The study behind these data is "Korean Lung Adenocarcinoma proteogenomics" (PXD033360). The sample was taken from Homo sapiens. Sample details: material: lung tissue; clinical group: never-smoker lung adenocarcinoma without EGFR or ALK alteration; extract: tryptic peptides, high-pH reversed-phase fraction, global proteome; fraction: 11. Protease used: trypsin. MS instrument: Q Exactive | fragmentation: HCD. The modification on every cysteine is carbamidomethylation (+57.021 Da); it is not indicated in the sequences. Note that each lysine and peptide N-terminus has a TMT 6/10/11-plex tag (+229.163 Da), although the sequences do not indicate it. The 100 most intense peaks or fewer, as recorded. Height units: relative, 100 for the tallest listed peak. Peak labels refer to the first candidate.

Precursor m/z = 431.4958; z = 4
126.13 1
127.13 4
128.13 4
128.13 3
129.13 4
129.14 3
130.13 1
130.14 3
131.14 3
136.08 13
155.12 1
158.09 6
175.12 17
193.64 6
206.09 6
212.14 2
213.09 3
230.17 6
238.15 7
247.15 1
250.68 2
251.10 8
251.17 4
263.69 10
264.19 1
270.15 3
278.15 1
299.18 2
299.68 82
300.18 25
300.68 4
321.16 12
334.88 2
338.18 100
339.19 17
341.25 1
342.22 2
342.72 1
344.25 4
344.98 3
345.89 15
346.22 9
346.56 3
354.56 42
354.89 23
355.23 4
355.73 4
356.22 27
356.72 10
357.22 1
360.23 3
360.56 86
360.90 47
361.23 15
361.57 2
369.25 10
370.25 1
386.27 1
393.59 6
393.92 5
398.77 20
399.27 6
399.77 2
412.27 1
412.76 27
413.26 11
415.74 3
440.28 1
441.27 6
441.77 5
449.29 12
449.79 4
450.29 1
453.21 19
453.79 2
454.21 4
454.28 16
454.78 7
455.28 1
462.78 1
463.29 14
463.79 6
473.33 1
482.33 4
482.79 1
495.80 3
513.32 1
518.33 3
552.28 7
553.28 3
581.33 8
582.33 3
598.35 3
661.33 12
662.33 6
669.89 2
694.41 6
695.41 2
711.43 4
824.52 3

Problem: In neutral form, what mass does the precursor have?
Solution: Computed: 1721.954 Da. Method: (m/z − 1.00728) × 4.

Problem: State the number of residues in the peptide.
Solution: Residue count: 12.

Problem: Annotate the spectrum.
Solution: {"126.13": "tag reporter", "127.13": "tag reporter", "128.13": "tag reporter", "128.13": "tag reporter", "129.13": "tag reporter", "129.14": "tag reporter", "130.13": "tag reporter", "130.14": "tag reporter", "131.14": "tag reporter", "136.08": "Imm-Y", "158.09": "y1-NH3", "175.12": "y1", "193.64": "b1++", "213.09": "internal PD", "230.17": "intact tag", "299.68": "b3++", "300.18": "b3++ iso1", "300.68": "b3++ iso2", "321.16": "y2-NH3", "338.18": "y2", "339.19": "y2 iso1", "356.22": "b4++", "356.72": "b4++ iso1", "357.22": "b4++ iso2", "386.27": "b1", "412.76": "b5++", "413.26": "b5++ iso1", "453.21": "y3", "454.21": "y3 iso1", "454.28": "b6-H2O++", "454.78": "b6-H2O++ iso1", "455.28": "b6-H2O++ iso2", "463.29": "b6++", "463.79": "b6++ iso1", "552.28": "y4", "553.28": "y4 iso1", "581.33": "b3-NH3", "582.33": "b3-NH3 iso1", "598.35": "b3", "694.41": "b4-NH3", "695.41": "b4-NH3 iso1", "711.43": "b4", "824.52": "b5"}

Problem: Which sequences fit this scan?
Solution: RPDLLTM(ox)VVDYR
Conf.: very likely

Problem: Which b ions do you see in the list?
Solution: b1, b3, b4, b5 and b6.

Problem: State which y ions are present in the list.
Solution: y1, y2, y3 and y4.

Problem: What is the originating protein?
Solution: Astrocytic phosphoprotein PEA-15 (PEA15, Q15121), residues 72 to 83.